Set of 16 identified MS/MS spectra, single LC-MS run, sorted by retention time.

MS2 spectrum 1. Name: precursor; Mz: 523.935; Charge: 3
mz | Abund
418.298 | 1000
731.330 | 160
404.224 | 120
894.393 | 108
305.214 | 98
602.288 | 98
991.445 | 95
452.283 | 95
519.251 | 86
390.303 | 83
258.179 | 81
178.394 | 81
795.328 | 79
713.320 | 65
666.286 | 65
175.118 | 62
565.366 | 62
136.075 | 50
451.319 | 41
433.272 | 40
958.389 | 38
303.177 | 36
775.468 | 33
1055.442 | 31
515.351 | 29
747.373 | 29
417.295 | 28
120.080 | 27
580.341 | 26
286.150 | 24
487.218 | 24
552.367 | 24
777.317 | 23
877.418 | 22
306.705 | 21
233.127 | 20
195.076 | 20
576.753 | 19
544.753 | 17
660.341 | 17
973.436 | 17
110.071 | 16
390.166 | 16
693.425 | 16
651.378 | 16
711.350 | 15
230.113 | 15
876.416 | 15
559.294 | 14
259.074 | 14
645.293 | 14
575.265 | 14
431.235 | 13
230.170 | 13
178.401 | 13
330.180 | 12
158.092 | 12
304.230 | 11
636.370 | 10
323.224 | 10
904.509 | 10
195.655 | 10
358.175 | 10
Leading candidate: [+304.2071]-LPPYEM[+15.9949]DTQR (almost certain)
Elemental formula: C62[13C]7H109N15[15N]2O22S; Intensity explained: 72%; From protein: SAGA complex/transcription factor TFIID complex subunit TAF12 (TAF12, Q03761)
Fragment assignments: 136.075 immonium Y; 158.092 y1-NH3; 175.118 y1; 230.113 int. TQ; 286.150 y2-NH3; 303.177 y2; 305.214 whole tag; 358.175 int. PPY; 390.166 int. PYE; 390.303 a1; 404.224 y3; 418.298 b1; 487.218 int. PPYE; 515.351 b2; 519.251 y4; 544.753 y9-CH4SO²⁺; 576.753 y9²⁺; 602.288 y5-CH4SO; 666.286 y5; 731.330 y6-CH4SO; 775.468 b4; 777.317 y6-H2O; 795.328 y6; 894.393 y7-CH4SO; 904.509 b5; 958.389 y7; 991.445 y8-CH4SO; 1055.442 y8

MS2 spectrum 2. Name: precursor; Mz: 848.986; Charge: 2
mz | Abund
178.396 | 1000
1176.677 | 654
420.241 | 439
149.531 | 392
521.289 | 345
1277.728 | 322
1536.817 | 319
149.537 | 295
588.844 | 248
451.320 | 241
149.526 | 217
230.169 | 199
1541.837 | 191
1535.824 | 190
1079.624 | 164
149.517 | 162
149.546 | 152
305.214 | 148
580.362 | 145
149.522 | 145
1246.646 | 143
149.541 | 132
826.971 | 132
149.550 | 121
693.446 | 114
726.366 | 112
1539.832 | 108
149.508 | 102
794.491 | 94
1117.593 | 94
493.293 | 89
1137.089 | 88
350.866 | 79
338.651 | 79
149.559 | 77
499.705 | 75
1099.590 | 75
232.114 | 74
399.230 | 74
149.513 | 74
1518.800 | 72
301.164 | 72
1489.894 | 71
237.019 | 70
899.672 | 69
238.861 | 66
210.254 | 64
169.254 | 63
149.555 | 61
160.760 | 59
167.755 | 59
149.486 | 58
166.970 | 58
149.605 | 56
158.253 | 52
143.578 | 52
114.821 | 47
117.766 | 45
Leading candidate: [+304.2071]-DTPPSTTIEK[+304.2071] (almost certain)
Elemental formula: C62[13C]14H127N13[15N]4O25; Intensity explained: 36%; From protein: Autophagy-related protein 27 (ATG27, P46989)
Fragment assignments: 305.214 whole tag; 420.241 b1; 451.320 y1; 493.293 a2; 521.289 b2; 580.362 y2; 588.844 y8²⁺; 693.446 y3; 794.491 y4; 1079.624 y7; 1099.590 b8-H2O; 1176.677 y8; 1246.646 b9; 1277.728 y9

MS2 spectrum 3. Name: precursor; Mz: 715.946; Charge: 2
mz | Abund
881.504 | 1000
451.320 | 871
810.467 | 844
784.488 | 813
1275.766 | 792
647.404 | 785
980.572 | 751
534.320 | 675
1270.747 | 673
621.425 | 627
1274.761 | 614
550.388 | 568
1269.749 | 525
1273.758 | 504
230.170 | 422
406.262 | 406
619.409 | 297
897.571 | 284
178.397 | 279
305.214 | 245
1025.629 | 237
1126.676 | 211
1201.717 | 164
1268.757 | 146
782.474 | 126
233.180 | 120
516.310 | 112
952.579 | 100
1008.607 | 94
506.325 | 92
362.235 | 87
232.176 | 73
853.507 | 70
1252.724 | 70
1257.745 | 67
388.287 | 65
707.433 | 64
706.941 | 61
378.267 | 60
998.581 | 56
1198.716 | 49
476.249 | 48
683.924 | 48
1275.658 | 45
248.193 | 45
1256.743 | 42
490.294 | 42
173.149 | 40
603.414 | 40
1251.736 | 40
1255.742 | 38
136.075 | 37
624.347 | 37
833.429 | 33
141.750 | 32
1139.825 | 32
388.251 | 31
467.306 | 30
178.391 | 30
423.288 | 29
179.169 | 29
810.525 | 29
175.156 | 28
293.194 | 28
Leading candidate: [+304.2071]-TQIYAVK[+304.2071] (almost certain)
Elemental formula: C54[13C]14H113N11[15N]4O17; Intensity explained: 62%; From protein: 13 kDa ribonucleoprotein-associated protein (SNU13, P39990)
Fragment assignments: 136.075 immonium Y; 305.214 whole tag; 378.267 a1; 406.262 b1; 451.320 y1; 476.249 int. QIYA; 506.325 a2; 516.310 b2-H2O; 534.320 b2; 550.388 y2; 603.414 y3-H2O; 619.409 a3; 621.425 y3; 647.404 b3; 706.941 prec-H2O²⁺; 707.433 prec-NH3²⁺; 782.474 a4; 784.488 y4; 810.467 b4; 853.507 a5; 881.504 b5; 897.571 y5; 952.579 a6; 980.572 b6; 1008.607 y6-NH3; 1025.629 y6

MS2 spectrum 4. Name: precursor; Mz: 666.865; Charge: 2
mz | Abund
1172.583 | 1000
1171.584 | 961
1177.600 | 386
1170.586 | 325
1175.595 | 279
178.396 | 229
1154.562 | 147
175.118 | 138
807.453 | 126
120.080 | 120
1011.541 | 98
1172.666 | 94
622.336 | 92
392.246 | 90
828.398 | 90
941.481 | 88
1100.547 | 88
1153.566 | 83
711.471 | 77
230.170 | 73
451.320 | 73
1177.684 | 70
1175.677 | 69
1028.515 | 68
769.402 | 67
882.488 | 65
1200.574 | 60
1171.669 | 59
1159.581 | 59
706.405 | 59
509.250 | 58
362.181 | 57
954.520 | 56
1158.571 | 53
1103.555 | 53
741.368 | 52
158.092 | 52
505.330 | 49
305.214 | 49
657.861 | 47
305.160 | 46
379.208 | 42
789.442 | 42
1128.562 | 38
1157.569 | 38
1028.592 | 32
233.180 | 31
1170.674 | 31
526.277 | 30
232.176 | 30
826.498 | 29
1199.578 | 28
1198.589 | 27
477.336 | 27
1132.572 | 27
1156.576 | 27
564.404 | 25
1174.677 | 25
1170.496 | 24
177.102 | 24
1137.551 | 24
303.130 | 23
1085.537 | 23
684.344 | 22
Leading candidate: [+304.2071]-SISGGTFGFR (almost certain)
Elemental formula: C54[13C]7H94N14[15N]2O17; Intensity explained: 23%; From protein: Protein HBT1 (HBT1, Q07653)
Fragment assignments: 120.080 immonium F; 158.092 y1-NH3; 175.118 y1; 303.130 int. SGGT; 305.160 y2-NH3; 305.214 whole tag; 362.181 y3-NH3; 379.208 y3; 392.246 b1; 477.336 a2; 505.330 b2; 509.250 y4-NH3; 526.277 y4; 657.861 prec-H2O²⁺; 684.344 y6; 706.405 b5; 741.368 y7; 789.442 b6-H2O; 807.453 b6; 828.398 y8; 941.481 y9; 954.520 b7; 1011.541 b8

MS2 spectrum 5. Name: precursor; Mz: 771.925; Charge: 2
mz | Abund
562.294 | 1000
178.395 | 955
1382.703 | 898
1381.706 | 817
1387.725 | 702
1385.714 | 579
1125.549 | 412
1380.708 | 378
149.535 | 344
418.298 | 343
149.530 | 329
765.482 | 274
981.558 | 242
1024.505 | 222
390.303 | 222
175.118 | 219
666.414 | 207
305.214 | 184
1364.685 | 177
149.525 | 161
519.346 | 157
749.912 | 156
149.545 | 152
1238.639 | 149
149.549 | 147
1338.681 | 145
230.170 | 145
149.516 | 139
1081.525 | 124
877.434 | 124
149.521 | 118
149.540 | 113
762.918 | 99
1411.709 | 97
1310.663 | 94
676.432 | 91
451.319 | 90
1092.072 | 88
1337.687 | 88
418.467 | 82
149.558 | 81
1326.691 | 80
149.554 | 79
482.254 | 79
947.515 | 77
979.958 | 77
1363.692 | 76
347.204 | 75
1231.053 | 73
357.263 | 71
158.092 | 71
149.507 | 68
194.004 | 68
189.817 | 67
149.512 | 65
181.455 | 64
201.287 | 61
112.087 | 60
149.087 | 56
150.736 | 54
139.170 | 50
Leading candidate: [+304.2071]-LTFVTDTNTAR (almost certain)
Elemental formula: C61[13C]7H112N16[15N]2O22; Intensity explained: 31%; From protein: Putative zinc metalloproteinase YIL108W (YIL108W, P40483)
Fragment assignments: 112.087 immonium R-NH3; 158.092 y1-NH3; 175.118 y1; 305.214 whole tag; 347.204 y3; 390.303 a1; 418.298 b1; 519.346 b2; 562.294 y5; 666.414 b3; 762.918 prec-H2O²⁺; 765.482 b4; 877.434 y8; 981.558 b6; 1024.505 y9; 1125.549 y10

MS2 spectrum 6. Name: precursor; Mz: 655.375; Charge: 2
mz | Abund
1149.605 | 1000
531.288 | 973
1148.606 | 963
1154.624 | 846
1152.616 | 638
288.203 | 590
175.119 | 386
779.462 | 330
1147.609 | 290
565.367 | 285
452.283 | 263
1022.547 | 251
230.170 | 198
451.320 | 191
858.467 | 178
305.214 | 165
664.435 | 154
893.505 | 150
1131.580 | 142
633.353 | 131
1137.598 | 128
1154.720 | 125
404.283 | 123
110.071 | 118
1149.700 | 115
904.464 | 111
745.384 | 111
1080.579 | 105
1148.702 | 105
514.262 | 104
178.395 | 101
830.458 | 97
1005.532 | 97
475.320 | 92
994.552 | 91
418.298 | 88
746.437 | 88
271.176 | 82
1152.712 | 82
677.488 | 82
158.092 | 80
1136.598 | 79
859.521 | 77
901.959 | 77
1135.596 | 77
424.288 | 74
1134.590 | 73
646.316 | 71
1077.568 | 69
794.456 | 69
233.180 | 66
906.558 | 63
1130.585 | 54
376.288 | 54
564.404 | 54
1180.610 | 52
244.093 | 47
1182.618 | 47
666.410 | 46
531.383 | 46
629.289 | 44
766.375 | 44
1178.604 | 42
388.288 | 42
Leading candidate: [+304.2071]-FIVDNELR (almost certain)
Elemental formula: C53[13C]7H97N13[15N]2O17; Intensity explained: 38%
Fragment assignments: 158.092 y1-NH3; 175.119 y1; 271.176 y2-NH3; 288.203 y2; 305.214 whole tag; 424.288 a1; 452.283 b1; 514.262 y4-NH3; 531.288 y4; 565.367 b2; 629.289 y5-NH3; 646.316 y5; 664.435 b3; 745.384 y6; 779.462 b4; 858.467 y7; 893.505 b5; 994.552 a6; 1022.547 b6

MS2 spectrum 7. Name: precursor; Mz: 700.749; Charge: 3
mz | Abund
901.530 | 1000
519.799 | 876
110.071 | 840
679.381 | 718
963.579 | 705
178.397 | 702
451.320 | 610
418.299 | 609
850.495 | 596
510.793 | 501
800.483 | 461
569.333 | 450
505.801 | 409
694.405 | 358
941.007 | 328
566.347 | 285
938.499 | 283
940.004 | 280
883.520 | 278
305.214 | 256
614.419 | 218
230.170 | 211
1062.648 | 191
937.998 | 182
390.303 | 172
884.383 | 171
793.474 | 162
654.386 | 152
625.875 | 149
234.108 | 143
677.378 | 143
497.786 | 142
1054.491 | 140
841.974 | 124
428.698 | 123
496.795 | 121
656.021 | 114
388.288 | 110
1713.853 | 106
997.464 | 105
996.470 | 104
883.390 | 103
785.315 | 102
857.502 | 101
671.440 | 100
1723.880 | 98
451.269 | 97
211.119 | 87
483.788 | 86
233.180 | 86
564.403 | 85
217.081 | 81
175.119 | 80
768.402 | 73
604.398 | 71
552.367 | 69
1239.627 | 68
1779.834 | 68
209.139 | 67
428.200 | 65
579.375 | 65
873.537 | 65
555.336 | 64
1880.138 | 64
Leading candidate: [+304.2071]-LPVGETHVLGVQDK[+304.2071] (almost certain)
Elemental formula: C82[13C]14H160N20[15N]4O27; Intensity explained: 61%; From protein: Transcription initiation factor TFIID subunit 1 (TAF1, P46677)
Fragment assignments: 110.071 immonium H; 305.214 whole tag; 390.303 a1; 418.299 b1; 451.269 int. THVL; 451.320 y1; 510.793 b7-H2O²⁺; 519.799 b7²⁺; 566.347 y2; 569.333 b8²⁺; 614.419 b3; 625.875 b9²⁺; 654.386 b10²⁺; 671.440 b4; 677.378 y3-NH3; 694.405 y3; 793.474 y4; 800.483 b5; 841.974 y13²⁺; 850.495 y5; 873.537 a6; 883.520 b6-H2O; 901.530 b6; 963.579 y6; 1062.648 y7

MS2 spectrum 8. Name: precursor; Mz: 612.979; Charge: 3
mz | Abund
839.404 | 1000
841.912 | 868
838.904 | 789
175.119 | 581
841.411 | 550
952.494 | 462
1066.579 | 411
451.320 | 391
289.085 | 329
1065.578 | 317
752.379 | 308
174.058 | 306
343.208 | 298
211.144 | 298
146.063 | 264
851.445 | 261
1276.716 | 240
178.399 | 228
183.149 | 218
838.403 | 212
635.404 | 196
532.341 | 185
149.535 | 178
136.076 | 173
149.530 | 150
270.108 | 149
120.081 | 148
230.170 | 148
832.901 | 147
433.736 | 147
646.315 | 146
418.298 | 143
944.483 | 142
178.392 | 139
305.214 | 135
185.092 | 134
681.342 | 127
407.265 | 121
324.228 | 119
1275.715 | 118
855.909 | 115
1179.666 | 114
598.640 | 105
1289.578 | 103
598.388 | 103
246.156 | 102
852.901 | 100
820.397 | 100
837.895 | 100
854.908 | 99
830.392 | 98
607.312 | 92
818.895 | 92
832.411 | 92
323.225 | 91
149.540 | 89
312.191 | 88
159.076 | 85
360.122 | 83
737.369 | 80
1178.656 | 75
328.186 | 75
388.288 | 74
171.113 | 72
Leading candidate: [+42.0106]-MDATTPLLTVANSHPAR (almost certain)
Elemental formula: C78H129N23O26S; Intensity explained: 31%; From protein: Vacuolar calcium ion transporter (VCX1, Q99385)
Fragment assignments: 146.063 a1; 174.058 b1; 175.119 y1; 246.156 y2; 289.085 b2; 312.191 int. TPL; 324.228 int. PLL; 343.208 y3; 360.122 b3; 681.342 y6; 752.379 y7; 851.445 y8; 952.494 y9; 1065.578 y10; 1066.579 y10 iso1; 1178.656 y11; 1275.715 y12

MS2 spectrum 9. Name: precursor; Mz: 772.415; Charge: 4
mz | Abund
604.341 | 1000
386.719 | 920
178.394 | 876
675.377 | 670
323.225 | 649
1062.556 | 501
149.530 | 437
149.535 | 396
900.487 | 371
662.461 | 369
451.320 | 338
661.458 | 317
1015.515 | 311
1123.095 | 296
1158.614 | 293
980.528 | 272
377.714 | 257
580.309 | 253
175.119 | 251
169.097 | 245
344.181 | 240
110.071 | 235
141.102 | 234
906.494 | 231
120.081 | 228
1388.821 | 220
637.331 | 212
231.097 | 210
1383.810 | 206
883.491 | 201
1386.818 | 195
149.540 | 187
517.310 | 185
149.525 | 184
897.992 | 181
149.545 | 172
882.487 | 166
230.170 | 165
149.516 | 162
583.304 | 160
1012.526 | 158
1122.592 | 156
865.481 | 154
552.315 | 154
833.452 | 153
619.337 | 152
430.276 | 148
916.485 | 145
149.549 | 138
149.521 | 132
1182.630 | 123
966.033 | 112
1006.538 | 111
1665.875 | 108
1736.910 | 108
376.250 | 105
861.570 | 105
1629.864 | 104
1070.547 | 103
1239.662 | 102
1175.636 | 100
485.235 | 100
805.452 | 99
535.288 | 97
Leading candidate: [+304.2071]-TELVHGPVTAGLGSSTFLDGAPASSAAIR (highly likely)
Elemental formula: C129[13C]7H221N35[15N]2O44; Intensity explained: 34%; From protein: Protein PAL1 (PAL1, Q05518)
Fragment assignments: 110.071 immonium H; 120.081 immonium F; 175.119 y1; 377.714 y8-H2O²⁺; 386.719 y8²⁺; 430.276 y4; 485.235 int. PASSAA; 517.310 y5; 604.341 y6; 675.377 y7; 900.487 y10; 906.494 b16²⁺; 1015.515 y11; 1122.592 b20²⁺; 1123.095 b20²⁺ iso1

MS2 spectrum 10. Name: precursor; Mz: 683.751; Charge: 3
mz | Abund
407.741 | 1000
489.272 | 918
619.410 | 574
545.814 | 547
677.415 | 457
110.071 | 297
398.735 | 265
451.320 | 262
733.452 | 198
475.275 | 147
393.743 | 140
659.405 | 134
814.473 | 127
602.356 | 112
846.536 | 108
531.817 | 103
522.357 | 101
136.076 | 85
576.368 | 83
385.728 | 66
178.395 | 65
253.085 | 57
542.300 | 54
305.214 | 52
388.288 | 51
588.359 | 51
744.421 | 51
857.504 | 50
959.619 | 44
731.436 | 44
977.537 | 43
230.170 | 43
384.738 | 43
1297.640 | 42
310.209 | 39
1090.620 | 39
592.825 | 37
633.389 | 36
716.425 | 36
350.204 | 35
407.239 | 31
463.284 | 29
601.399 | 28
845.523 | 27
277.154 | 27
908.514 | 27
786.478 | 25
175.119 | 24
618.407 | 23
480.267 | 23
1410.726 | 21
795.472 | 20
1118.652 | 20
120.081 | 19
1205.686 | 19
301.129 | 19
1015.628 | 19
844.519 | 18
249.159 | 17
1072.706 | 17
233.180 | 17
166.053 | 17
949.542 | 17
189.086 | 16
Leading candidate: [+304.2071]-GTLTHYLILNPAK[+304.2071] (almost certain)
Elemental formula: C83[13C]14H159N19[15N]4O24; Intensity explained: 80%; From protein: Protein YIM1 (YIM1, P28625)
Fragment assignments: 110.071 immonium H; 136.076 immonium Y; 249.159 int. YL-CO; 277.154 int. YL; 301.129 int. HY; 305.214 whole tag; 310.209 y3²⁺; 398.735 b5-H2O²⁺; 407.741 b5²⁺; 451.320 y1; 463.284 b2; 480.267 b6-H2O²⁺; 489.272 b6²⁺; 522.357 y2; 545.814 b7²⁺; 576.368 b3; 601.399 y3-H2O; 602.356 b8²⁺; 619.410 y3; 659.405 b4-H2O; 677.415 b4; 716.425 y4-NH3; 733.452 y4; 786.478 a5; 814.473 b5; 846.536 y5; 949.542 a6; 959.619 y6; 977.537 b6; 1072.706 y7; 1090.620 b7

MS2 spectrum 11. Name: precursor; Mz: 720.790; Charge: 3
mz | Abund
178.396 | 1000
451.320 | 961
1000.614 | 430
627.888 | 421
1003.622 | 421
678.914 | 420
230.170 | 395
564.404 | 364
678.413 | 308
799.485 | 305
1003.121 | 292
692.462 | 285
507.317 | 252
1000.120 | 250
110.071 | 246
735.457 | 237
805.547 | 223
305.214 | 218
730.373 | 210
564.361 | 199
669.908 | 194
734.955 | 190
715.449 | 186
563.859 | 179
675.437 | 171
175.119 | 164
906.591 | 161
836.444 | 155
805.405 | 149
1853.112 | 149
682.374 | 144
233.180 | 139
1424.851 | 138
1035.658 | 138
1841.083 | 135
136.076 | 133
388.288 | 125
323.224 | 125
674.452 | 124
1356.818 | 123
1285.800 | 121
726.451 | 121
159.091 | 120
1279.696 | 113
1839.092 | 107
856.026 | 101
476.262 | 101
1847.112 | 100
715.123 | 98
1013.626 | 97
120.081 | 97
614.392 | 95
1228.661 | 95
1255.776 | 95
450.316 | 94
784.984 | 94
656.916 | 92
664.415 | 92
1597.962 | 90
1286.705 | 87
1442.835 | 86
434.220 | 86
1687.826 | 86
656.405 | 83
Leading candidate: [+304.2071]-K[+304.2071]FELQTIQIK[+304.2071] (almost certain)
Elemental formula: C82[13C]21H173N17[15N]6O25; Intensity explained: 38%; From protein: Lysophosphatidic acid:oleoyl-CoA acyltransferase 1 (LOA1, Q06508)
Fragment assignments: 120.081 immonium F; 305.214 whole tag; 451.320 y1; 507.317 b3²⁺; 563.859 b4²⁺; 564.361 b4²⁺ iso1; 564.404 y2; 627.888 b5²⁺; 674.452 y3-H2O; 675.437 y3-NH3; 678.413 b6²⁺; 678.914 b6²⁺ iso1; 692.462 y3; 734.955 b7²⁺; 735.457 b7²⁺ iso1; 805.547 y4; 906.591 y5; 1013.626 b3

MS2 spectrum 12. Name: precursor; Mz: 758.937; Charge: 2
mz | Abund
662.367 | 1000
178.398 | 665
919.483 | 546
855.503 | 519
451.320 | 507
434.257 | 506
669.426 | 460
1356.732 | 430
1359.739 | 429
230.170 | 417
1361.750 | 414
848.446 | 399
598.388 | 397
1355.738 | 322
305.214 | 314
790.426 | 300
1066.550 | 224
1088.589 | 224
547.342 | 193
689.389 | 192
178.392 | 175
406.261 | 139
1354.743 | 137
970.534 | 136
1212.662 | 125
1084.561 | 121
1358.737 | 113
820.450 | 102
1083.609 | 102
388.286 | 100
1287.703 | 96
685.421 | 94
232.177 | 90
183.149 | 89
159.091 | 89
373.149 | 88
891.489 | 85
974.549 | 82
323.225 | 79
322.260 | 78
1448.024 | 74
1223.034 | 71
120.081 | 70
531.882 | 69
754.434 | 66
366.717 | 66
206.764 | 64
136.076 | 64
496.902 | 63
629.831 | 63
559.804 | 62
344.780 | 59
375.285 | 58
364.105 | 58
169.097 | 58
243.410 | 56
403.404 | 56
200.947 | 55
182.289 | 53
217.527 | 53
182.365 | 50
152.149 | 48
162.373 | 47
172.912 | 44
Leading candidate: [+304.2071]-ELDWAFK[+304.2071] (almost certain)
Elemental formula: C60[13C]14H111N11[15N]4O18; Intensity explained: 49%; From protein: Uroporphyrinogen decarboxylase (HEM12, P32347)
Fragment assignments: 120.081 immonium F; 159.091 immonium W; 305.214 whole tag; 373.149 int. DWA; 406.261 a1; 434.257 b1; 451.320 y1; 547.342 b2; 598.388 y2; 662.367 b3; 669.426 y3; 820.450 a4; 848.446 b4; 855.503 y4; 891.489 a5; 919.483 b5; 970.534 y5; 1066.550 b6; 1083.609 y6

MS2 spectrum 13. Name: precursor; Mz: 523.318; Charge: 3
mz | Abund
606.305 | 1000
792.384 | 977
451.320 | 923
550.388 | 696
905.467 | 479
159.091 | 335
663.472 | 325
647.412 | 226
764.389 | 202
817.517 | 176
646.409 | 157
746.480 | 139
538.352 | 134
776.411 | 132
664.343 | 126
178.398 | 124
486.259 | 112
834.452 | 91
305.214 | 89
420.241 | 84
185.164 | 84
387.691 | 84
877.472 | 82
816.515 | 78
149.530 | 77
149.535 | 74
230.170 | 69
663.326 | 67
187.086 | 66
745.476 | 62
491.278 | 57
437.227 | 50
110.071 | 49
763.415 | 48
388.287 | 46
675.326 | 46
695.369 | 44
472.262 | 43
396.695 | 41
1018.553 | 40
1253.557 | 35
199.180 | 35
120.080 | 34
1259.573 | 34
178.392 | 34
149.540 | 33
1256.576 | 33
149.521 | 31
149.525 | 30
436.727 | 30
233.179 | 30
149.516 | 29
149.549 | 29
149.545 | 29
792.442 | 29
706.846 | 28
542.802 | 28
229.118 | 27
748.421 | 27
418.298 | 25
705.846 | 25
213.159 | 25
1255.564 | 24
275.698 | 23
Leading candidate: [+304.2071]-DADWLLVK[+304.2071] (almost certain)
Elemental formula: C61[13C]14H120N12[15N]4O19; Intensity explained: 64%; From protein: Actin cytoskeleton-regulatory complex protein SLA1 (SLA1, P32790)
Fragment assignments: 159.091 immonium W; 185.164 int. LV-CO; 213.159 int. LV; 275.698 y2²⁺; 305.214 whole tag; 420.241 b1; 451.320 y1; 491.278 b2; 550.388 y2; 606.305 b3; 663.472 y3; 764.389 a4; 792.384 b4; 877.472 a5; 905.467 b5; 1018.553 b6

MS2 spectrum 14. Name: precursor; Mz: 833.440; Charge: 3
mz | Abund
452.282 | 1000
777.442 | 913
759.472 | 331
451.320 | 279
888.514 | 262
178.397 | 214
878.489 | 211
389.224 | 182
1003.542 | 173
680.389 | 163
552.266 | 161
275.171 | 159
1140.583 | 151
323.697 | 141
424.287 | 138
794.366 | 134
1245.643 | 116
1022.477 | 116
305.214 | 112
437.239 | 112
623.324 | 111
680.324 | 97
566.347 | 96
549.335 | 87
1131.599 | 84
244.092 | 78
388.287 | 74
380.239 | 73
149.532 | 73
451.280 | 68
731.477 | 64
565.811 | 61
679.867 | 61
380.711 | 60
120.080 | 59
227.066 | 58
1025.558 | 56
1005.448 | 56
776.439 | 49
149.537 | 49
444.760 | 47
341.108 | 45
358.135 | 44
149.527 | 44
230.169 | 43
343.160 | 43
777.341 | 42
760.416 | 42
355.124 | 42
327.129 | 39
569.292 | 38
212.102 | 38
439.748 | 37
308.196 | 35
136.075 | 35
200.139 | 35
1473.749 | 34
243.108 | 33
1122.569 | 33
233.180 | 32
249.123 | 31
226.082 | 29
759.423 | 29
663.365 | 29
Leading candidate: [+304.2071]-FPPLEDQNIDFTPNDK[+304.2071] (almost certain)
Elemental formula: C101[13C]14H174N22[15N]4O35; Intensity explained: 73%; From protein: Clathrin light chain (CLC1, P17891)
Fragment assignments: 120.080 immonium F; 212.102 int. PN; 243.108 int. QN; 244.092 int. DQ; 249.123 int. FT; 305.214 whole tag; 308.196 int. PPL; 327.129 int. PND; 343.160 int. NID; 358.135 int. DQN; 380.711 y4-NH3²⁺; 389.224 y4²⁺; 424.287 a1; 437.239 int. PPLE; 439.748 y5²⁺; 451.320 y1; 452.282 b1; 549.335 b2; 552.266 int. PPLED; 566.347 y2; 663.365 y3-NH3; 680.324 int. PPLEDQ; 680.389 y3; 731.477 a4; 759.472 b4; 760.416 y4-NH3; 777.442 y4; 878.489 y5; 888.514 b5; 1003.542 b6; 1025.558 y6; 1122.569 y7-H2O; 1131.599 b7; 1140.583 y7; 1245.643 b8; 1473.749 b10

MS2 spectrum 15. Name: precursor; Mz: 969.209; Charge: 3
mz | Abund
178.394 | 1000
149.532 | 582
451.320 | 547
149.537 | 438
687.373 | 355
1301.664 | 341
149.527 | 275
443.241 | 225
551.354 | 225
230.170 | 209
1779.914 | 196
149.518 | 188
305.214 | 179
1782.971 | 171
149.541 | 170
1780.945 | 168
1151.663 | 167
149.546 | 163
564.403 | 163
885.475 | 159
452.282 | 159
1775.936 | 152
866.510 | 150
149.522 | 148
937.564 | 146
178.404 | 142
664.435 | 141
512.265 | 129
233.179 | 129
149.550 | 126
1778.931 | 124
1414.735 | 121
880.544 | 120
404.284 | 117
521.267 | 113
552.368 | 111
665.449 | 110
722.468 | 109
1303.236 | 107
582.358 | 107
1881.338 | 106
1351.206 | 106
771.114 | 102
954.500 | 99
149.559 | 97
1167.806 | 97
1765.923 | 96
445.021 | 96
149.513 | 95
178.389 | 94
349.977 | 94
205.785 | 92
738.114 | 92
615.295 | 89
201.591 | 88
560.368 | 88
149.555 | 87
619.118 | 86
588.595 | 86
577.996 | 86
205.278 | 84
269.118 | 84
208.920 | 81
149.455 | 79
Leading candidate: [+304.2071]-NGPNPTSSLEIINIDVGTNTLK[+304.2071] (highly likely)
Elemental formula: C114[13C]14H215N29[15N]4O42; Intensity explained: 24%; From protein: U3 small nucleolar RNA-associated protein 8 (UTP8, P53276)
Fragment assignments: 305.214 whole tag; 451.320 y1; 564.403 y2; 615.295 int. PTSSLE; 665.449 y3; 687.373 b4; 880.544 y5; 885.475 b6; 937.564 y6; 954.500 b7-H2O; 1151.663 y8; 1301.664 b10; 1414.735 b11

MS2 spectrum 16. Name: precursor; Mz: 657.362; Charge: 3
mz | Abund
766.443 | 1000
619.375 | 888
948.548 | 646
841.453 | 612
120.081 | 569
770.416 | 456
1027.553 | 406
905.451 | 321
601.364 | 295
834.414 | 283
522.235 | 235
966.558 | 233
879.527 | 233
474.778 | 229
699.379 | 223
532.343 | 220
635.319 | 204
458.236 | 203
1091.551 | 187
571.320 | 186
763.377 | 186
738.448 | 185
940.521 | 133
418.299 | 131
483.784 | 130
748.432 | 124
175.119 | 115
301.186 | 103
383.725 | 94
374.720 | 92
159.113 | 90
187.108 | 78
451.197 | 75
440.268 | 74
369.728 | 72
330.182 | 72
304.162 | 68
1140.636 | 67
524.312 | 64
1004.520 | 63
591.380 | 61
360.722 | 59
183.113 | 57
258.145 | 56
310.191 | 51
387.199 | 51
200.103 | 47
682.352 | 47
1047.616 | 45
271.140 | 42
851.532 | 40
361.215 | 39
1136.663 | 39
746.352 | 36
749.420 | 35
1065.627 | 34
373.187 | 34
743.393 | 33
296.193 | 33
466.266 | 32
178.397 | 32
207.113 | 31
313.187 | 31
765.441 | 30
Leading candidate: [+304.2071]-LNSFISVAAQLAM[+15.9949]ER (almost certain)
Elemental formula: C80[13C]7H145N21[15N]2O26S; Intensity explained: 87%; From protein: Protein SAN1 (SAN1, P22470)
Fragment assignments: 120.081 immonium F; 159.113 int. SV-CO; 175.119 y1; 187.108 int. SV; 200.103 int. AQ; 258.145 int. SVA; 271.140 int. AAQ; 304.162 y2; 313.187 int. AQL; 373.187 y6-H2O²⁺; 387.199 y3-CH4SO; 418.299 b1; 451.197 y3; 458.236 y4-CH4SO; 522.235 y4; 532.343 b2; 571.320 y5-CH4SO; 591.380 a3; 601.364 b3-H2O; 619.375 b3; 635.319 y5; 699.379 y6-CH4SO; 738.448 a4; 746.352 y6-NH3; 748.432 b4-H2O; 749.420 b4-NH3; 763.377 y6; 766.443 b4; 770.416 y7-CH4SO; 834.414 y7; 841.453 y8-CH4SO; 851.532 a5; 879.527 b5; 905.451 y8; 940.521 y9-CH4SO; 948.548 b6-H2O; 966.558 b6; 1004.520 y9; 1027.553 y10-CH4SO; 1047.616 b7-H2O; 1065.627 b7; 1091.551 y10; 1136.663 b8; 1140.636 y11-CH4SO

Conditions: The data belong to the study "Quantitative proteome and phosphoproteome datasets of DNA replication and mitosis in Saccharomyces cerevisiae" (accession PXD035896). Sample species: Saccharomyces cerevisiae. Sample details: strain: W303; material: cells; genotype: wild type; medium: YEPD (yeast extract, peptone, glucose); method: TMT isobaric labelling. Enzyme used for proteolysis: trypsin. Note that fragmentation was by HCD.